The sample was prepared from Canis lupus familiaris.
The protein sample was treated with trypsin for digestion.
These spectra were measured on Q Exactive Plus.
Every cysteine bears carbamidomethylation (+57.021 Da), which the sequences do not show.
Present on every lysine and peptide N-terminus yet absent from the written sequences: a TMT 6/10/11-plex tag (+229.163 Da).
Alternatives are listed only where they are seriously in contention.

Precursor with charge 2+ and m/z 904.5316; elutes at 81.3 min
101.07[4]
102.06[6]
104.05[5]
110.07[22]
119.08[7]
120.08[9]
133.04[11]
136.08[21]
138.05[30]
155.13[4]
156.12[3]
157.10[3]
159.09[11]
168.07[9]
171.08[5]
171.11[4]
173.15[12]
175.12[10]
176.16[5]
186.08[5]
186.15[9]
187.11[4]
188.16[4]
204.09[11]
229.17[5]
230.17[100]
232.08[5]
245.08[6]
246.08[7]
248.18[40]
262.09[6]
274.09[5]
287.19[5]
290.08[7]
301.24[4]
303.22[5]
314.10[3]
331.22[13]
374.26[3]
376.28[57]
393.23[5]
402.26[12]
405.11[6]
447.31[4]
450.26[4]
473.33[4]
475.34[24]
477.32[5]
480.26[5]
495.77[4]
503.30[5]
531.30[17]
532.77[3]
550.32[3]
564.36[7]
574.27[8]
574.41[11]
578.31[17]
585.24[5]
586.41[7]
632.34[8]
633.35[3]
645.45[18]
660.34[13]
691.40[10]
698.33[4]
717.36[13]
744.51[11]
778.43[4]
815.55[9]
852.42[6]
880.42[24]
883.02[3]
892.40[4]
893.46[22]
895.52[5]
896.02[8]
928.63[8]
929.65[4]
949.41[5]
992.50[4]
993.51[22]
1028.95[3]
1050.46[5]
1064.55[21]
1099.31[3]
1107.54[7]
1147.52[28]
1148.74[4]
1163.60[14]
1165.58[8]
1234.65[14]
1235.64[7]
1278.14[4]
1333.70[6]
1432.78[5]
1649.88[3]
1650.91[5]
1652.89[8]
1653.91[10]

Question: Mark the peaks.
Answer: [(102.06, "Imm-E"), (136.08, "Imm-Y"), (230.17, "tag ion"), (303.22, "a1"), (331.22, "b1"), (374.26, "a2"), (376.28, "y1"), (402.26, "b2"), (475.34, "y2"), (503.30, "a3"), (531.30, "b3"), (574.41, "y3"), (645.45, "y4"), (660.34, "b4"), (717.36, "b5"), (744.51, "y5"), (815.55, "y6"), (852.42, "a6"), (880.42, "b6"), (895.52, "prec-H2O²⁺"), (896.02, "prec-NH3²⁺"), (928.63, "y7"), (993.51, "b7"), (1064.55, "b8"), (1148.74, "y9"), (1163.60, "b9"), (1234.65, "b10"), (1333.70, "b11"), (1432.78, "b12")]

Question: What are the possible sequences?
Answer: TAEEGYLAVAVVK
How sure: secure, 99%
Close rivals: none close

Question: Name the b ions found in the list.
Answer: b1, b2, b3, b4, b5, b6, b7, b8, b9, b10, b11 and b12.

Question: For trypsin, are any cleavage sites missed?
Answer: The peptide contains none.

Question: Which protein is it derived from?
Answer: Serotransferrin (INHCA, A0A8C0TKF4), residues 495 to 507; number of other genes with the same peptide: 1.

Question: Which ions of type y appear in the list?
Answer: y1, y2, y3, y4, y5, y6, y7 and y9.